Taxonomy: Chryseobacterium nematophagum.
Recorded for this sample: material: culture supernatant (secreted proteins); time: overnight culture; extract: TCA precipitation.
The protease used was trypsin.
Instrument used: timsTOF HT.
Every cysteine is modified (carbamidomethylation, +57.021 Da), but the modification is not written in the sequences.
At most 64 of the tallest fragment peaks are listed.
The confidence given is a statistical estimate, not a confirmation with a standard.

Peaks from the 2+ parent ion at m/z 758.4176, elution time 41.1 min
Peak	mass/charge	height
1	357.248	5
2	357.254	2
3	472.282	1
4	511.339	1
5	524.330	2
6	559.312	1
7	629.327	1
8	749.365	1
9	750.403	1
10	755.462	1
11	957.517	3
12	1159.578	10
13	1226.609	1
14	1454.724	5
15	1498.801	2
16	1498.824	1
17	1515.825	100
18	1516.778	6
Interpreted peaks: 357.25 is y3 +PLK | 472.28 is y4 +D | 559.31 is y5 +S | 511.34 is b4 | 755.46 is b6 +LM | 957.52 is b8 +SD | 1159.58 is b10 +SD | 1515.83 is parent
Best candidate: RLIQLMSDSDPLK [very likely]
Mods: none
Monoisotopic mass: 1514.8127 Da
Mass error: +5.3 ppm
From protein: VOC family protein (D1632_12800, A0A3M7L7A8)
Protein's organism: Chryseobacterium nematophagum
Measured neutral mass: 1514.821 Da
Order not fixed by the main ion series: R1-Q4, L5-M6, S7-D8, P11-K13